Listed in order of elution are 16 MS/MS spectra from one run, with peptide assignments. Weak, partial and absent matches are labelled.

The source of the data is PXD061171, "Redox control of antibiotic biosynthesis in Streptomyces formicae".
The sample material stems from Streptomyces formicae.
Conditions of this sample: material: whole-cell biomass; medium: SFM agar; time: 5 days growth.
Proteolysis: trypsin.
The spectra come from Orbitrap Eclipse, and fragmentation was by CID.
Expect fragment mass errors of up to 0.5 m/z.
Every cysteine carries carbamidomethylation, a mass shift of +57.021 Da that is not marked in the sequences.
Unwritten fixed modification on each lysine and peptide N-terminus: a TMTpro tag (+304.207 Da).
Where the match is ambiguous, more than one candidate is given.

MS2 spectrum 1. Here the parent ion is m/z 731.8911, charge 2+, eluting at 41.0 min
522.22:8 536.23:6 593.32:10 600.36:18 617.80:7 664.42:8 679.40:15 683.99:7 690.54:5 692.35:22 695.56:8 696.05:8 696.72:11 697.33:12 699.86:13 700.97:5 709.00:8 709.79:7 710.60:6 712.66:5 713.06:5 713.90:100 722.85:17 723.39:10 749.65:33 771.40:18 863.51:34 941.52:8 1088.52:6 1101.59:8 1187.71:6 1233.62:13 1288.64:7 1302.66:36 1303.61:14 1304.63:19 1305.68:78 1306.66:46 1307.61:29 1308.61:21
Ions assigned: 600.36 y5 | 771.40 y7 | 941.52 y9 | 1101.59 y10 | 522.22 b2 | 593.32 b3 | 692.35 b4 | 863.51 b6 | 1088.52 b8 | 1187.71 b9 | 1288.64 b10 | 697.33 y6-NH3 | 664.42 a4 | 722.85 p-H2O^2
Putative peptide: GCAVGNPQVTR (secure)
Formula: C54[13C]7H104N18[15N]2O19S
Precursor error: -0.4 ppm
Matched intensity: 26%
Bonds covered: 8 of 10
Order not shown by the fragments: G5-N6, P7-Q8

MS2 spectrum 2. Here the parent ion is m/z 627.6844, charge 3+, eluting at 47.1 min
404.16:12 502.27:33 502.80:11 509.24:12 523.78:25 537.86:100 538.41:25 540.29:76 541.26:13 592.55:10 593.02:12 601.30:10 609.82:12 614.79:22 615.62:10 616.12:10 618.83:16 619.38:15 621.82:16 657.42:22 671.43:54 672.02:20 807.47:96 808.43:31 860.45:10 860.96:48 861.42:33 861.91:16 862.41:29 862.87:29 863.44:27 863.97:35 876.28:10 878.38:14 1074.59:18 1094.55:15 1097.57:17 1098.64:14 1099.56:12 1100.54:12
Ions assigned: 540.29 y6 | 807.47 y9 | 404.16 y9^2 | 878.38 y10 | 502.27 b8^2 | 1074.59 b9 | 537.86 b9^2 | 614.79 b11^2 | 671.43 b12^2 | 657.42 b4-NH3 | 621.82 p-H2O^3 | 541.26 y6 M+1 | 808.43 y9 M+1
Putative peptide: RGVGAGNSAPGLPGGPGR (uncertain)

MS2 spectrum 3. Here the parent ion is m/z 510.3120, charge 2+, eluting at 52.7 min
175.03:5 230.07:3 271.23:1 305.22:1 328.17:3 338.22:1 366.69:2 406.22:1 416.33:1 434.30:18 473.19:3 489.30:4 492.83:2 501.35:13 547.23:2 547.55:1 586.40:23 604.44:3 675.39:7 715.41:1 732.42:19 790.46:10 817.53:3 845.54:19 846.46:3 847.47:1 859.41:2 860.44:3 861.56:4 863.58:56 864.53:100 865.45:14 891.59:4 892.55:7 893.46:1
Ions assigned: 175.03 y1 | 473.19 y5 | 434.30 b1 | 604.44 b3 | 675.39 b4 | 732.42 b5 | 845.54 b6 | 328.17 y3-NH3 | 406.22 a1 | 817.53 a6 | 586.40 y6 or b3-H2O | 501.35 p-H2O^2 | 846.46 b6 M+1
Putative peptide: ELGAGIR (secure)
Formula: C38[13C]7H79N11[15N]2O13
Precursor error: -0.1 ppm
Matched intensity: 35%
Bonds covered: 6 of 6
Order not shown by the fragments: none

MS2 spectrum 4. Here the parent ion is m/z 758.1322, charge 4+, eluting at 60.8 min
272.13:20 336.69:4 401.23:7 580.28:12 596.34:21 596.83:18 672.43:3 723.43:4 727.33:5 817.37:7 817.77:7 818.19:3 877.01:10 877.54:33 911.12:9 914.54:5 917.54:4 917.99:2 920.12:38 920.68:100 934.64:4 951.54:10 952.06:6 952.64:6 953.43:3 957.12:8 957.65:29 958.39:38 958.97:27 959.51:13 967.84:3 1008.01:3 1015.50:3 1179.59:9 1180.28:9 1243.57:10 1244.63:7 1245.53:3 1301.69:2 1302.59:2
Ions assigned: 272.13 y2 | 401.23 y3 | 672.43 y5 | 336.69 y5^2 | 596.34 y13^3 | 951.54 y14^2 | 1008.01 y15^2 | 817.77 y18^3 | 580.28 b2 | 727.33 b3 | 1015.50 b5 | 1243.57 b7 | 917.54 b10^2 | 877.54 b17^3 | 920.12 b18^3 | 957.12 b11-H2O^2 | 1179.59 b15^2 or y10-NH3 | 1244.63 b7 M+1
Putative peptide: CDFCQIDTGKPQALDRDEPR (secure)
Formula: C115[13C]14H207N33[15N]4O42S2
Precursor error: +0.2 ppm
Matched intensity: 40%
Bonds covered: 9 of 19
Order not shown by the fragments: C1-D2, C4-Q5, T8-K10, P11-D15, R16-D17, P19-R20

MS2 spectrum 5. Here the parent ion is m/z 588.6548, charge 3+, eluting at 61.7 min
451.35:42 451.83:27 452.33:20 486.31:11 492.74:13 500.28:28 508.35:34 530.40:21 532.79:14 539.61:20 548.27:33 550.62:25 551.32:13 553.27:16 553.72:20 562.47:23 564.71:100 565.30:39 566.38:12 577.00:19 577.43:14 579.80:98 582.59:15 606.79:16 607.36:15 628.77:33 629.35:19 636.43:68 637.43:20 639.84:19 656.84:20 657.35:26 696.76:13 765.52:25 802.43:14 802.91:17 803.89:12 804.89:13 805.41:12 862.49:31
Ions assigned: 451.35 y1 | 508.35 y2 | 636.43 y4 | 765.52 y5 | 451.83 y6^2 | 548.27 b2 | 862.49 b4 | 500.28 b5^2 | 564.71 b6^2 | 628.77 b8^2 | 657.35 b9^2
Putative peptide: WGWQHEGAGK (secure)
Formula: C69[13C]14H120N18[15N]4O20
Precursor error: +1.4 ppm
Matched intensity: 43%
Bonds covered: 6 of 9
Order not shown by the fragments: W1-G2, W3-Q4, G7-A8

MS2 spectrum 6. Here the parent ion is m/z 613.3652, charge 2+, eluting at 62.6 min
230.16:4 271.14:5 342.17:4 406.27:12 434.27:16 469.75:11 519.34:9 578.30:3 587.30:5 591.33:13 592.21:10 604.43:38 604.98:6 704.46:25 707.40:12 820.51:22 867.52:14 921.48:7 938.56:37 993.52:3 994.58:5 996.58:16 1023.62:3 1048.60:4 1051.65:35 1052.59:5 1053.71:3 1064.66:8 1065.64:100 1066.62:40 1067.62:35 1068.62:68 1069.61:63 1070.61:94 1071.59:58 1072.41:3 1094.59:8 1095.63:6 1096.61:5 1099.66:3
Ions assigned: 707.40 y6 | 820.51 y7 | 406.27 b1 | 519.34 b2 | 704.46 b4 | 867.52 b5 | 938.56 b6 | 1051.65 b7 | 271.14 y2-NH3 | 342.17 y3-NH3 | 921.48 b6-NH3 | 1023.62 a7 | 604.43 p-H2O^2 | 1052.59 b7 M+1
Putative peptide: TLGQYALR (secure)
Formula: C49[13C]7H93N13[15N]2O15
Precursor error: +0.6 ppm
Matched intensity: 28%
Bonds covered: 6 of 7
Order not shown by the fragments: G3-Q4

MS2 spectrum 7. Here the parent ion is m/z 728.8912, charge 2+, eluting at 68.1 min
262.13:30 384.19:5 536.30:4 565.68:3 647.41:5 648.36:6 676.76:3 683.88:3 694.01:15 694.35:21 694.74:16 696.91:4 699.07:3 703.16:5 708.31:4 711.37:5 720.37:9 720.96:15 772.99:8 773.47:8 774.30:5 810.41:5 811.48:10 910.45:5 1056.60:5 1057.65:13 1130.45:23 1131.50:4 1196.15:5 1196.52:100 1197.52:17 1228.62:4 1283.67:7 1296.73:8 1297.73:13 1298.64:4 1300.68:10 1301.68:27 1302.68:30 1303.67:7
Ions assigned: 1056.60 b6 | 384.19 y3-NH3
Putative peptide: NVEYVFPER (probable)
Formula: C61[13C]7H102N14[15N]2O19
Precursor error: -0.3 ppm
Matched intensity: 2%
Bonds covered: 1 of 8
Order not shown by the fragments: N1-F6, P7-R9

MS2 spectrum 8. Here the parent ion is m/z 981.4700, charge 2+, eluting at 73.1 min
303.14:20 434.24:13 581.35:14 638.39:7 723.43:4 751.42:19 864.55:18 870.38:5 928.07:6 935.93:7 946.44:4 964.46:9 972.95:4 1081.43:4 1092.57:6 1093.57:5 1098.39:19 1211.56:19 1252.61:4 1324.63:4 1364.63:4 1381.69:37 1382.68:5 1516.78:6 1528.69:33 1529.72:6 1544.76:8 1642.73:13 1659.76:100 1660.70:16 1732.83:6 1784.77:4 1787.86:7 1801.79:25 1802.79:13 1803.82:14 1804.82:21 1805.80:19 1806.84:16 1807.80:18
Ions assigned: 303.14 y2 | 870.38 y6 | 1098.39 y8 | 1211.56 y9 | 1324.63 y10 | 1528.69 y12 | 434.24 b1 | 638.39 b3 | 751.42 b4 | 864.55 b5 | 1092.57 b7 | 1252.61 b8 | 1544.76 b10 | 1659.76 b11 | 1787.86 b12 | 1081.43 y8-NH3 | 1642.73 b11-NH3 | 723.43 a4 | 1516.78 a10 | 581.35 b2 or y4 | 1381.69 y11 or b9 | 1093.57 b7 M+1 | 1529.72 y12 M+1 | 1660.70 b11 M+1
Putative peptide: EFGLLNNCEYDQR (secure)
Formula: C78[13C]7H129N21[15N]2O28S
Precursor error: -1.0 ppm
Matched intensity: 69%
Bonds covered: 9 of 12
Order not shown by the fragments: F2-G3, E9-Y10

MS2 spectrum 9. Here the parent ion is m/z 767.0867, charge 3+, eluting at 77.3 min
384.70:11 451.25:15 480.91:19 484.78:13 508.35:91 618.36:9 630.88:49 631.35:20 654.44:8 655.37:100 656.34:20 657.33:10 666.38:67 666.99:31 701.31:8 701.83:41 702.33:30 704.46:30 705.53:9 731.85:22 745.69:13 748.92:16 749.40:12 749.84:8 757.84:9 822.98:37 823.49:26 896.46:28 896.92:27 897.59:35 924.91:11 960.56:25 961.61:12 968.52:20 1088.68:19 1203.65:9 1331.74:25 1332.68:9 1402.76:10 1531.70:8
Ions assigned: 451.25 y1 | 508.35 y2 | 655.37 y3 | 384.70 y4^2 | 897.59 y5 | 968.52 y6 | 484.78 y6^2 | 618.36 b3 | 960.56 b6 | 480.91 b6^2 | 1088.68 b7 | 1203.65 b8 | 630.88 b9^2 | 1331.74 b10 | 666.38 b10^2 | 1402.76 b11 | 701.83 b11^2 | 1531.70 b12 | 822.98 b13^2 | 896.46 b14^2 | 924.91 b15^2 | 656.34 y3 M+1 | 961.61 b6 M+1 | 1332.68 b10 M+1
Putative peptide: TVLENVQDGAAEIM[Oxidation]GK (secure)
Formula: C86[13C]14H169N21[15N]4O33S
Precursor error: -0.2 ppm
Matched intensity: 71%
Bonds covered: 11 of 15
Order not shown by the fragments: T1-L3, E4-V6

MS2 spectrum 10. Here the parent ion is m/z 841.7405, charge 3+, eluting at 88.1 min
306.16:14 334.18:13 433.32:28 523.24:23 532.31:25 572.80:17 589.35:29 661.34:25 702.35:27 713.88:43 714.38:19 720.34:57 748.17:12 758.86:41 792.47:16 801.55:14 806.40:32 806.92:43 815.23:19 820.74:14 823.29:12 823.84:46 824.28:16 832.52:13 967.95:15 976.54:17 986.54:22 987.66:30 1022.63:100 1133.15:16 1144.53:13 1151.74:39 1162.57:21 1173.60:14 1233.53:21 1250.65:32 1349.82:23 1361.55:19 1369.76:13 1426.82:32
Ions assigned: 532.31 y4 | 589.35 y5 | 832.52 y7 | 1233.53 y11 | 1361.55 y12 | 976.54 b6 | 1162.57 b8 | 967.95 b15^2 | 987.66 b16-H2O^2
Putative peptide: AVSWVESVQNDDGGWGEDLR (probable)
Formula: C103[13C]7H164N28[15N]2O38
Precursor error: -0.1 ppm
Matched intensity: 19%
Bonds covered: 6 of 19
Order not shown by the fragments: A1-E6, S7-V8, N10-G13, G14-W15, E17-R20

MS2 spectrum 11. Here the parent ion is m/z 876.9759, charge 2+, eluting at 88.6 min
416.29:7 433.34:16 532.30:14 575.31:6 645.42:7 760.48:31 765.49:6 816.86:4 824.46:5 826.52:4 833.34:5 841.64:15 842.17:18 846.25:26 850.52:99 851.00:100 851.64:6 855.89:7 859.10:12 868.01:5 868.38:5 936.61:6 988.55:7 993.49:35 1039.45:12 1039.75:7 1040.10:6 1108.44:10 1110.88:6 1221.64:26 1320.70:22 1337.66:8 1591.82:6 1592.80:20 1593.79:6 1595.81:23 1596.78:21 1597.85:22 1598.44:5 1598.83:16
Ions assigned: 416.29 y4 | 765.49 y7 | 993.49 y9 | 1108.44 y10 | 1221.64 y11 | 1320.70 y12 | 433.34 b1 | 532.30 b2 | 645.42 b3 | 760.48 b4 | 988.55 b6 | 1337.66 b9 | 868.01 p-H2O^2
Putative peptide: QVLDDIGYELAGR (secure)
Formula: C71[13C]7H126N18[15N]2O25
Precursor error: -0.3 ppm
Matched intensity: 30%
Bonds covered: 6 of 12
Order not shown by the fragments: D5-I6, G7-E9, L10-R13

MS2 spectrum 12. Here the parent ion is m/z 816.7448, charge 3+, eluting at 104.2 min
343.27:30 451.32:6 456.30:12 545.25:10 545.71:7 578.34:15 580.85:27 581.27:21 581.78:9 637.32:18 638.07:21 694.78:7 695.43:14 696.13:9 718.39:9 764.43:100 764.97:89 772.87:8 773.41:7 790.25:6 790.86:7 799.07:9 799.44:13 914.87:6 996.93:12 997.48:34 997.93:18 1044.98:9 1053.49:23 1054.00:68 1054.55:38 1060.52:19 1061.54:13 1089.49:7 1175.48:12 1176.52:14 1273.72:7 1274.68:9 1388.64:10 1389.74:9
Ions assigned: 343.27 y4 | 456.30 y5 | 1060.52 y11 | 1175.48 y12 | 578.34 b2 | 1089.49 b8 | 545.25 b8^2 | 580.85 b9^2 | 1273.72 b10 | 637.32 b10^2 | 1388.64 b11 | 694.78 b11^2 | 997.48 b17^2 | 1054.00 b18^2 | 1044.98 b18-H2O^2 or b18-NH3^2 | 1061.54 y11 M+1 | 1389.74 b11 M+1
Putative peptide: CLPGGGGWALDPSDSAFLPLGG (probable)
Formula: C104[13C]7H167N25[15N]2O33S
Precursor error: +0.4 ppm
Matched intensity: 40%
Bonds covered: 7 of 21
Order not shown by the fragments: C1-L2, P3-W8, P12-F17, P19-G22

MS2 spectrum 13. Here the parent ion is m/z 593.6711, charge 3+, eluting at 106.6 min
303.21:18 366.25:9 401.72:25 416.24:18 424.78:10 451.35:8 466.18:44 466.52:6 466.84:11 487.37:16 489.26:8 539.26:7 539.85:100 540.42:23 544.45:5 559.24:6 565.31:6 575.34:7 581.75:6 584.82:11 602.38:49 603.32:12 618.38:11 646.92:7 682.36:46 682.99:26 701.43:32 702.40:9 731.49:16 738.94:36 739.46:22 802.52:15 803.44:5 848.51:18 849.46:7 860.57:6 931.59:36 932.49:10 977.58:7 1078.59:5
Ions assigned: 303.21 y2 | 416.24 y3 | 487.37 y4 | 602.38 y5 | 701.43 y6 | 848.51 y7 | 424.78 y7^2 | 977.58 y8 | 489.26 y8^2 | 618.38 b3 | 731.49 b4 | 366.25 b4^2 | 802.52 b5 | 931.59 b6 | 466.18 b6^2 | 1078.59 b7 | 539.85 b7^2 | 646.92 b9^2 | 682.36 b10^2 | 738.94 b11^2 | 603.32 y5 M+1 | 702.40 y6 M+1 | 803.44 b5 M+1 | 849.46 y7 M+1 | 932.49 b6 M+1
Putative peptide: VVDIAEFVDALQR (secure)
Formula: C74[13C]7H132N18[15N]2O24
Precursor error: +0.9 ppm
Matched intensity: 76%
Bonds covered: 9 of 12
Order not shown by the fragments: V1-D3, Q12-R13

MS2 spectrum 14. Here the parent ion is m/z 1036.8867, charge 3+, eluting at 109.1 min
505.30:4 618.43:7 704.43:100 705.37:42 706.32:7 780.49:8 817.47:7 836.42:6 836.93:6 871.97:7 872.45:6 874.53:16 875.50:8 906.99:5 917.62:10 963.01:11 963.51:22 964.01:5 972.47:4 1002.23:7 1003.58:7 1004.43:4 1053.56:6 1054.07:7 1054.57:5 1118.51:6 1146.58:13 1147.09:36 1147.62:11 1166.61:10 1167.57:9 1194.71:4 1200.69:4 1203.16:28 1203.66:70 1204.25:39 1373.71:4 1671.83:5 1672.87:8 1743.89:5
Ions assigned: 704.43 y6 | 817.47 y7 | 874.53 y8 | 1003.58 y9 | 1166.61 y10 | 505.30 b2 | 618.43 b3 | 917.62 b6 | 1200.69 b9 | 1671.83 b14 | 836.42 b14^2 | 871.97 b15^2 | 1053.56 b18^2 | 1147.09 b20^2 | 1203.16 b21^2 | 963.01 b17-H2O^2 | 705.37 y6 M+1 | 875.50 y8 M+1 | 1004.43 y9 M+1 | 1167.57 y10 M+1
Putative peptide: TVIGELDPASGDVIASLYEGLPGEVFR (probable)
Formula: C134[13C]7H223N31[15N]2O45
Precursor error: +1.0 ppm
Matched intensity: 58%
Bonds covered: 11 of 26
Order not shown by the fragments: T1-V2, G4-L6, D7-A9, S10-I14, S16-L17, P22-R27

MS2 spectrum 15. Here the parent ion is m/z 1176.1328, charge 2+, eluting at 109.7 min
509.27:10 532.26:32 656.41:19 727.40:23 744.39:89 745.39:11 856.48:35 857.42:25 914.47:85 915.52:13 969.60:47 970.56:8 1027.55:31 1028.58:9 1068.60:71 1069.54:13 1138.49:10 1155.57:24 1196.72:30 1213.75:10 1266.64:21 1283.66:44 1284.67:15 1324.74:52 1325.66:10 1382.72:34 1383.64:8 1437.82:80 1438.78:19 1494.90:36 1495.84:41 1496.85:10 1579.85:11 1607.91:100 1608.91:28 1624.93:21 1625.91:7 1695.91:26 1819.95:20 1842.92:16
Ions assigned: 532.26 y4 | 744.39 y6 | 857.42 y7 | 914.47 y8 | 1027.55 y9 | 1155.57 y10 | 1283.66 y11 | 1382.72 y12 | 1495.84 y13 | 1624.93 y14 | 1695.91 y15 | 1842.92 y16 | 509.27 b2 | 656.41 b3 | 727.40 b4 | 856.48 b5 | 969.60 b6 | 1068.60 b7 | 1196.72 b8 | 1324.74 b9 | 1437.82 b10 | 1494.90 b11 | 1607.91 b12 | 1819.95 b14 | 1138.49 y10-NH3 | 1266.64 y11-NH3 | 745.39 y6 M+1 | 915.52 y8 M+1 | 970.56 b6 M+1 | 1028.58 y9 M+1 | 1069.54 b7 M+1 | 1284.67 y11 M+1 | 1325.66 b9 M+1 | 1383.64 y12 M+1 | 1438.78 b10 M+1 | 1496.85 y13 M+1 | 1608.91 b12 M+1 | 1625.91 y14 M+1
Putative peptide: GFFAELVQQIGLPDVEER (secure)
Formula: C101[13C]7H168N24[15N]2O32
Precursor error: +0.7 ppm
Matched intensity: 98%
Bonds covered: 12 of 17
Order not shown by the fragments: G1-F2, P13-D14, V15-R18

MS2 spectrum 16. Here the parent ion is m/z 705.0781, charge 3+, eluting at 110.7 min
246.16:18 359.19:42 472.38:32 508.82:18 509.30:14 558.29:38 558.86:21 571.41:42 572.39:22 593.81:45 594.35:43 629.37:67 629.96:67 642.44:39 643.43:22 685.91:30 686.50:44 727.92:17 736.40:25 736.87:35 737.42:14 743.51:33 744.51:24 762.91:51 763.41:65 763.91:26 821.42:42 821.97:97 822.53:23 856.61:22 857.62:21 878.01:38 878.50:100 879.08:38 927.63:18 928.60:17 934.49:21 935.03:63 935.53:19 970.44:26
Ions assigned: 246.16 y2 | 359.19 y3 | 472.38 y4 | 571.41 y5 | 642.44 y6 | 743.51 y7 | 856.61 y8 | 927.63 y9 | 508.82 b7^2 | 593.81 b9^2 | 629.37 b10^2 | 685.91 b11^2 | 736.87 b12^2 | 821.42 b14^2 | 878.01 b15^2 | 935.03 b16^2 | 970.44 b17^2 | 762.91 b13-H2O^2
Putative peptide: GLADPEEVAAITAVLLAR (probable)
Formula: C88[13C]7H162N22[15N]2O29
Precursor error: +0.5 ppm
Matched intensity: 46%
Bonds covered: 10 of 17
Order not shown by the fragments: G1-E7, V8-A9